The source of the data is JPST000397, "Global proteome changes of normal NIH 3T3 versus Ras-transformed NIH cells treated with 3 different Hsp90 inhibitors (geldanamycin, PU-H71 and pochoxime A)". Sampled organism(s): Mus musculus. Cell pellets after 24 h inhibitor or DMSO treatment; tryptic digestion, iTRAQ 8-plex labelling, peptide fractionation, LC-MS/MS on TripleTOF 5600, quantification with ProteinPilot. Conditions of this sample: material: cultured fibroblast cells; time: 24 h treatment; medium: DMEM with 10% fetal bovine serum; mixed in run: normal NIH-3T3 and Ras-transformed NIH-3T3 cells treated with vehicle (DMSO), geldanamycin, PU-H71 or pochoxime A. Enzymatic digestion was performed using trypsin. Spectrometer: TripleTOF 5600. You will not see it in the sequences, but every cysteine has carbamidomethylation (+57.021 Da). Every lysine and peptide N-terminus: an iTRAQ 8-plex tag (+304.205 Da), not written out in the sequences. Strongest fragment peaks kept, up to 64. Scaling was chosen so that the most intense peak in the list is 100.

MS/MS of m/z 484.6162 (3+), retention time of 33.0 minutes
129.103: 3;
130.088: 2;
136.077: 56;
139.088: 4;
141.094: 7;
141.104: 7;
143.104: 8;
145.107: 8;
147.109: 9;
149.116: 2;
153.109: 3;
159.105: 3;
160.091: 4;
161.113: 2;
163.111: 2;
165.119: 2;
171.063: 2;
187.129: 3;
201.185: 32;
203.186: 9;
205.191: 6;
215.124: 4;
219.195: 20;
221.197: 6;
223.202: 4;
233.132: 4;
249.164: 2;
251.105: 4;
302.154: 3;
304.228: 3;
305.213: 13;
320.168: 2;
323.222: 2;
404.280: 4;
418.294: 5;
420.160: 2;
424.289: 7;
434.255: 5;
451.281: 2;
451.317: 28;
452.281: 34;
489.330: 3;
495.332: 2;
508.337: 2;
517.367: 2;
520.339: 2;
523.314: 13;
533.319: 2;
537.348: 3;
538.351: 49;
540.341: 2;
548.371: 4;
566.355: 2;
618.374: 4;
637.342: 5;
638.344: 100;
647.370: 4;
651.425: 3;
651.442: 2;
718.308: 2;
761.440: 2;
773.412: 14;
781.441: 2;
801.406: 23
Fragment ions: 451.317 y1 | 538.351 y2 | 452.281 b1 | 523.314 b2 | 638.344 b3 | 801.406 b4 | 520.339 y2-H2O | 424.289 a1 | 773.412 a4 | 136.077 imm Y | 305.213 whole tag
Peptide: FADYISK
Confidence: 0.99
Theoretical neutral mass: 1450.8281 Da; Share of listed intensity explained: 59%; Backbone bonds with an ion: 6 of 6; Order not fixed by the main ion series: none